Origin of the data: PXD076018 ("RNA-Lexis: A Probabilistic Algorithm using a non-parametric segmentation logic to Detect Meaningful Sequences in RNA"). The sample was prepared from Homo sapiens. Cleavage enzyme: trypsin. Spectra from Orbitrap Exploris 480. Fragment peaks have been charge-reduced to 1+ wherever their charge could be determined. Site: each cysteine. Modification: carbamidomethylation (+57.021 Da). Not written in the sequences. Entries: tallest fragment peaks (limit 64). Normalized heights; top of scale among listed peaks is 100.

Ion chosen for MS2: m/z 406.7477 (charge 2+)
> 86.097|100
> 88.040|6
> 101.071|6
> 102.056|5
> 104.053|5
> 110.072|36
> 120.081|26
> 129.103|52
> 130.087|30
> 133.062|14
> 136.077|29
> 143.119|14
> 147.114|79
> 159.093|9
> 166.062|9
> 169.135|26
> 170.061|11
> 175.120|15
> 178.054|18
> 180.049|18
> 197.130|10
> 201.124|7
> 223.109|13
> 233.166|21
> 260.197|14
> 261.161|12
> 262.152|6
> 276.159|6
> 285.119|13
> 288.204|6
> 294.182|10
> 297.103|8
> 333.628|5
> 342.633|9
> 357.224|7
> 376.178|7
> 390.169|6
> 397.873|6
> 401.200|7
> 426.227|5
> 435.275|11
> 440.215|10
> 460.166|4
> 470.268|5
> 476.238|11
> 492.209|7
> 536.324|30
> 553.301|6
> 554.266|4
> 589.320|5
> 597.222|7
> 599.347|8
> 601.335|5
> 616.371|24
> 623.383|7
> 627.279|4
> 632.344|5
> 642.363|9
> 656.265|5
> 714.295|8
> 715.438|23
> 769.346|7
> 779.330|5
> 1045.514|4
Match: PVQDLIK (prob. 75%); alternatively something else (prob. 25%)
Labelled peaks: immonium L/I (86.097), immonium D (88.040), immonium Q (101.071), y1-H2O (129.103), y1-NH3 (130.087), y1 (147.114), a2 (169.135), b2 (197.130), y2 (260.197), b4 (440.215), b5 (553.301), y5-NH3 (599.347), y5 (616.371), y6 (715.438)